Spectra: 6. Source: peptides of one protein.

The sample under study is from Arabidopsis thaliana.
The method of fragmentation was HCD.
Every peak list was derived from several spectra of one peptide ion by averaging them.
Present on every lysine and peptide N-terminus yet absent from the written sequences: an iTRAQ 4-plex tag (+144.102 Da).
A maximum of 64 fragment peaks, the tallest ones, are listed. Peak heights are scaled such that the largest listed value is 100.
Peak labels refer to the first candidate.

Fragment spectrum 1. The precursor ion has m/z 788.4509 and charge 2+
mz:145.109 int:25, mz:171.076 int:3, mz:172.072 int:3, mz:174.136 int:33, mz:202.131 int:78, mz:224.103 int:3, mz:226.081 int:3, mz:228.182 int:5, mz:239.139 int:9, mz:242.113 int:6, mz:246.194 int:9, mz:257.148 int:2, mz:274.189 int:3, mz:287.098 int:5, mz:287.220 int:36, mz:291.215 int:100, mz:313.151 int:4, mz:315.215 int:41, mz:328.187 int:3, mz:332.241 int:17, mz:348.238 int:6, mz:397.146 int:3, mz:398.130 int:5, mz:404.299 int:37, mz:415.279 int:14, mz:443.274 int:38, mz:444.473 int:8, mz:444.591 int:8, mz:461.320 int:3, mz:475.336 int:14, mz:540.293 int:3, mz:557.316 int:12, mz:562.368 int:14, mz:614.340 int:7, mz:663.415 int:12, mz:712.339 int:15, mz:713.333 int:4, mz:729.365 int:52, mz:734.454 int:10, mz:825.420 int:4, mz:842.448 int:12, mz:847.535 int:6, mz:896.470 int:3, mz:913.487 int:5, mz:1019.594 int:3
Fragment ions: 145.109 [tag ion] | 172.072 [internal NG] | 174.136 [a1+] | 202.131 [b1+] | 274.189 [y1-NH3+] | 287.098 [internal NGD] | 287.220 [a2+] | 291.215 [y1+] | 315.215 [b2+] | 404.299 [y2+] | 415.279 [a3+] | 443.274 [b3+] | 475.336 [y3+] | 540.293 [b4-NH3+] | 557.316 [b4+] | 562.368 [y4+] | 614.340 [b5+] | 663.415 [y5+] | 712.339 [b6-NH3+] | 713.333 [b6-NH3+ isotope] | 729.365 [b6+] | 734.454 [y6+] | 825.420 [b7-NH3+] | 842.448 [b7+] | 847.535 [y7+] | 913.487 [b8+] | 1019.594 [y9+]
Candidates, best first:
1) GLQNGDIATSAIK (confidence 0.99)

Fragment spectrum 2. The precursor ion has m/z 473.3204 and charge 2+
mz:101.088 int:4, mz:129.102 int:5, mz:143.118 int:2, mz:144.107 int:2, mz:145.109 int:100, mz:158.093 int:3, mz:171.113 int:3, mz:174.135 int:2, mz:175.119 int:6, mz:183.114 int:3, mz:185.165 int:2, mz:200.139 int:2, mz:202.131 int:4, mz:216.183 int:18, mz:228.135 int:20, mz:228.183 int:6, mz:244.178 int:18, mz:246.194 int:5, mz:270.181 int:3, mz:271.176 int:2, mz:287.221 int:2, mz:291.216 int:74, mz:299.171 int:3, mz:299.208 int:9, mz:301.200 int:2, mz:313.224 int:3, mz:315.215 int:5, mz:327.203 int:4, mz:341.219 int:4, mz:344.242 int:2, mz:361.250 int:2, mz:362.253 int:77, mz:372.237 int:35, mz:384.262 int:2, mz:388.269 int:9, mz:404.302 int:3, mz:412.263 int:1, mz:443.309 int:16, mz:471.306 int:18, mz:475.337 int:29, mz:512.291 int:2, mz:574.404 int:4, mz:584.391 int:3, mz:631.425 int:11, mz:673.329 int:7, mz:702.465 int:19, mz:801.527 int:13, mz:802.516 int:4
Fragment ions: 145.109 [tag ion] | 216.183 [a1+] | 228.135 [internal AGV] | 244.178 [b1+] | 270.181 [internal GVI] | 287.221 [a2+] | 291.216 [y1+] | 315.215 [b2+] | 341.219 [internal AGVI] | 344.242 [a3+] | 362.253 [y2+] | 372.237 [b3+] | 443.309 [a4+] | 471.306 [b4+] | 475.337 [y3+] | 574.404 [y4+] | 584.391 [b5+] | 631.425 [y5+] | 702.465 [y6+]
Candidates, best first:
1) VAGVIAK (confidence 0.99)

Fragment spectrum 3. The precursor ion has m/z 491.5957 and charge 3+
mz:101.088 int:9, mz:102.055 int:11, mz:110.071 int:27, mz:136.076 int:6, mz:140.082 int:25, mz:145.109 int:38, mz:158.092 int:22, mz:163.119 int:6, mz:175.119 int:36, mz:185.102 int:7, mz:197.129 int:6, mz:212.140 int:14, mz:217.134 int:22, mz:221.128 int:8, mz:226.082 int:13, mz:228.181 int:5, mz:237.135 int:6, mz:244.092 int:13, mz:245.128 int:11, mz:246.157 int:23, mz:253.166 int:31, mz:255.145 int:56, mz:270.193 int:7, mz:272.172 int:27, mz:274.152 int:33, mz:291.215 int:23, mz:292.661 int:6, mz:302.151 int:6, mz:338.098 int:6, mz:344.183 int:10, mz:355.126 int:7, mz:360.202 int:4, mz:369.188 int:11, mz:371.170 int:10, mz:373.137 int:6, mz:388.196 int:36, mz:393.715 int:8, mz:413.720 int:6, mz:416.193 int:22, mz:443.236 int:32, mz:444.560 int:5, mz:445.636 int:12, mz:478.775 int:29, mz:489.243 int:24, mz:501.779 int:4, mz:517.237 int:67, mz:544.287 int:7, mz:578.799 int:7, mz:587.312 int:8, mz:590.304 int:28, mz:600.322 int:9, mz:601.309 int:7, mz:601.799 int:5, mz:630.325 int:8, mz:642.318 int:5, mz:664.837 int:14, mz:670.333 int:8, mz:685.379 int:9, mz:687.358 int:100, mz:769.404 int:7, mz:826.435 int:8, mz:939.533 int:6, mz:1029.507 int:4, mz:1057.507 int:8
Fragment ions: 102.055 [immonium E] | 145.109 [tag ion] | 158.092 [y1-NH3+] | 175.119 [y1+] | 217.134 [internal PF-CO] | 226.082 [internal NE-H2O] | 244.092 [internal NE] | 245.128 [internal PF] | 246.157 [a1+] | 255.145 [y2-NH3+] | 270.193 [internal IR] | 272.172 [y2+] | 274.152 [b1+] | 302.151 [internal PFG] | 344.183 [y6++] | 360.202 [a2+] | 369.188 [y3-NH3+] | 371.170 [b2-NH3+] | 388.196 [b2+] | 393.715 [b5++] | 413.720 [y7-NH3++] | 416.193 [internal PFGN] | 443.236 [y4+] | 478.775 [y8++] | 489.243 [a3+] | 517.237 [b3+] | 544.287 [b8++] | 590.304 [y5+] | 600.322 [y10++] | 601.309 [b9++] | 630.325 [b4+] | 670.333 [y6-NH3+] | 687.358 [y6+] | 769.404 [b5-NH3+] | 826.435 [y7-NH3+]
Candidates, best first:
1) ENEIRPFGNPR (confidence 0.99)

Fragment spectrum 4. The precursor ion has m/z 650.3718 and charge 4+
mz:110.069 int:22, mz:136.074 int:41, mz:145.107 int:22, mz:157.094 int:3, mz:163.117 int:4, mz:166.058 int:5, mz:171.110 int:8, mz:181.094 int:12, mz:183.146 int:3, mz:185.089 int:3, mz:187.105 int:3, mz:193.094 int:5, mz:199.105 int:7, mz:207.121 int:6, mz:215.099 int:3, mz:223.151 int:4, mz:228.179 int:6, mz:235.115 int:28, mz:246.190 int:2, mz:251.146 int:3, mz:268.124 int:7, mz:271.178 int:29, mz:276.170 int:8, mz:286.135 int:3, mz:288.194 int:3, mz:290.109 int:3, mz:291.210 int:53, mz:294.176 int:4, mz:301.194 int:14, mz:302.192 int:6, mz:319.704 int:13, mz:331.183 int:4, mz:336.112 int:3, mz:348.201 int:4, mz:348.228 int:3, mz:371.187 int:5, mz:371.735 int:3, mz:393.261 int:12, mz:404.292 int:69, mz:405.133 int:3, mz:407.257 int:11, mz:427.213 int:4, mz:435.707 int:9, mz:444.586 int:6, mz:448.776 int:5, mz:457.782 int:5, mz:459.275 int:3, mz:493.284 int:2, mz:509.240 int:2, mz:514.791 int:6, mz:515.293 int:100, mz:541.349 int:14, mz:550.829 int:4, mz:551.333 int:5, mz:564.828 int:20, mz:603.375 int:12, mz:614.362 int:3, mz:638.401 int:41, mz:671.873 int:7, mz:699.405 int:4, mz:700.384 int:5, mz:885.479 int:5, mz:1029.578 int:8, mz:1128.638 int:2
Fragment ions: 110.069 [immonium H] | 136.074 [immonium Y] | 145.107 [tag ion] | 157.094 [internal SP-CO] | 171.110 [internal PT-CO] | 181.094 [internal PT-H2O] | 185.089 [internal SP] | 187.105 [internal DV-CO] | 199.105 [internal PT] | 207.121 [internal PH-CO] | 215.099 [internal DV] | 223.151 [internal HL-CO] | 235.115 [internal PH] | 251.146 [internal HL] | 268.124 [internal SPT-H2O] | 271.178 [y3++] | 286.135 [internal SPT] | 291.210 [y1+] | 302.192 [b2++] | 319.704 [y4++] | 331.183 [b1+] | 336.112 [internal DGY] | 348.201 [internal LPH] | 371.187 [internal VVDG] | 404.292 [y2+] | 407.257 [b4++] | 427.213 [internal PLTD] | 448.776 [b5-H2O++] | 457.782 [b5++] | 515.293 [b6++] | 541.349 [y3+] | 564.828 [b7++] | 603.375 [b2+] | 614.362 [b8++] | 638.401 [y4+] | 671.873 [b9++] | 700.384 [b10++] | 1029.578 [b6+] | 1128.638 [b7+]
Candidates, best first:
1) WKPLTDVVDGYSPTLPHLK (confidence 0.99)

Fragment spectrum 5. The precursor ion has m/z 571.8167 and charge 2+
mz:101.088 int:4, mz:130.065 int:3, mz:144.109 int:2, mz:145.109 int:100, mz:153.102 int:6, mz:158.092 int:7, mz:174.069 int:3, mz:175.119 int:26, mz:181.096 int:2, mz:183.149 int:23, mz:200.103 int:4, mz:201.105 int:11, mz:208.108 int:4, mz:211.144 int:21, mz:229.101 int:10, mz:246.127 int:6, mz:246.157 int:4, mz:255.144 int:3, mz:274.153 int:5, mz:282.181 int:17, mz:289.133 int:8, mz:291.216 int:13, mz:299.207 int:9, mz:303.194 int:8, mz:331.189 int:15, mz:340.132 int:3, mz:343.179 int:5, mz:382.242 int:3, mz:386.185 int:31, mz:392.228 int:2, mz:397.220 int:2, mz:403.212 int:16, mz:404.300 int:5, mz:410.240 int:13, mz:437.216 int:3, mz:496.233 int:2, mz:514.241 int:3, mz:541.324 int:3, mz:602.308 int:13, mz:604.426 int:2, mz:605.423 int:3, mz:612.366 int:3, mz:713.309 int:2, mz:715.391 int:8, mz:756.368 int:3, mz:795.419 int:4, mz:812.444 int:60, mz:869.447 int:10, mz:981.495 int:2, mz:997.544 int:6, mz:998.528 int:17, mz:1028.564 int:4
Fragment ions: 145.109 [tag ion] | 158.092 [y1-NH3+] | 175.119 [y1+] | 183.149 [internal PL-CO] | 200.103 [internal AQ] | 201.105 [internal PM-CO] | 211.144 [internal PL] | 229.101 [internal PM] | 282.181 [internal PLA] | 289.133 [y2-NH3+] | 303.194 [a1+] | 331.189 [b1+] | 386.185 [y3-NH3+] | 403.212 [y3+] | 410.240 [internal PLAQ] | 514.241 [y4-NH3+] | 541.324 [b3+] | 602.308 [y5+] | 612.366 [b4+] | 715.391 [y6+] | 795.419 [y7-NH3+] | 812.444 [y7+]
Candidates, best first:
1) WPLAQPMR (confidence 0.99)

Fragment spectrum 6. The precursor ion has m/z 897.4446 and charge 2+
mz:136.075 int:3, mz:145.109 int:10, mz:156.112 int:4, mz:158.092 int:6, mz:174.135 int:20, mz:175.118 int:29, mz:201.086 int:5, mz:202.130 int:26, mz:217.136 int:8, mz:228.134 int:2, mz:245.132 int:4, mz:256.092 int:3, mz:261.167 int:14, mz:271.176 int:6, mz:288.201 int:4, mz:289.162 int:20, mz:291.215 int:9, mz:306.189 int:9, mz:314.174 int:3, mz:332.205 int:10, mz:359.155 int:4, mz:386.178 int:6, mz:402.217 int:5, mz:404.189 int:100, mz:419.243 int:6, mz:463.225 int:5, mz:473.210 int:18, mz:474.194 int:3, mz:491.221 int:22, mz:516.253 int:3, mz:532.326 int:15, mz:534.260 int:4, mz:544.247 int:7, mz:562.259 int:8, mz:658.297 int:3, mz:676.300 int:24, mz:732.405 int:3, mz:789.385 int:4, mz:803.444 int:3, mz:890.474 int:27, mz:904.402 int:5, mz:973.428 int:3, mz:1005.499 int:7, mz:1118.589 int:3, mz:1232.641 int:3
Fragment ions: 145.109 [tag ion] | 158.092 [y1-NH3+] | 174.135 [a1+] | 175.118 [y1+] | 201.086 [internal AE] | 202.130 [b1+] | 217.136 [internal IM-CO] | 228.134 [internal NL] | 245.132 [internal IM] | 261.167 [a2+] | 271.176 [y2-NH3+] | 288.201 [y2+] | 289.162 [b2+] | 314.174 [internal AEI] | 359.155 [internal SAAE] | 386.178 [b3-H2O+] | 402.217 [y3-NH3+] | 404.189 [b3+] | 419.243 [y3+] | 463.225 [a4+] | 473.210 [b4-H2O+] | 491.221 [b4+] | 532.326 [y4+] | 534.260 [a5+] | 544.247 [b5-H2O+] | 562.259 [b5+] | 676.300 [b6+] | 732.405 [y6+] | 789.385 [b7+] | 803.444 [y7+] | 890.474 [y8+] | 904.402 [b8+] | 973.428 [b9-H2O+] | 1005.499 [y9+] | 1118.589 [y10+]
Candidates, best first:
1) GSDSANLDSAAEIMIR (confidence 0.99)

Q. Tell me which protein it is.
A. Ferredoxin-dependent glutamate synthase 1, chloroplastic/mitochondrial (GLU1, Q9ZNZ7).